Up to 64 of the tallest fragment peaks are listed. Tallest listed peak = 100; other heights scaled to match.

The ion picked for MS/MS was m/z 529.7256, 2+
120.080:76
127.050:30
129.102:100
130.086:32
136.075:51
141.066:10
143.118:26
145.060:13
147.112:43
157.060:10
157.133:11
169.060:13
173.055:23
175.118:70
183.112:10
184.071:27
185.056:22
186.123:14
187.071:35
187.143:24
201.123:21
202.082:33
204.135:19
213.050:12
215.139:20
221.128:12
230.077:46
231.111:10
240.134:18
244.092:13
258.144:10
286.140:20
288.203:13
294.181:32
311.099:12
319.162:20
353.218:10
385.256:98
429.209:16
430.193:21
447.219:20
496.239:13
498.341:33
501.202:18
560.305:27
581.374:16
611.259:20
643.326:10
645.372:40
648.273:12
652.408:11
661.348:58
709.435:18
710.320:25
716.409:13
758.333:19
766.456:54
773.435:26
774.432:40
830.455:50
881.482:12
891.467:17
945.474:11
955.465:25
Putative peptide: GDQFDSDFK
P(correct): 99%
Alternative assignments: none in contention
Mods: none
Chemical formula: C46H63N11O18
Error: +1.3 ppm
Cleavages seen: 5 of 8
Observed mass: 1057.437 Da
Order not fixed by the main ion series: G1-D2, F4-D5, S6-D7
Identified fragments:
- 120.080: F immonium
- 129.102: y1-H2O
- 130.086: y1-NH3
- 145.060: a2
- 147.112: y1
- 173.055: b2
- 294.181: y2
- 496.239: y4
- 758.333: y6

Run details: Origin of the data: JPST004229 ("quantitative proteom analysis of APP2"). The biological source of the sample is Arabidopsis thaliana. The protein sample was treated with trypsin for digestion. Tandem mass spectra were obtained on Orbitrap Exploris 480 by means of HCD fragmentation.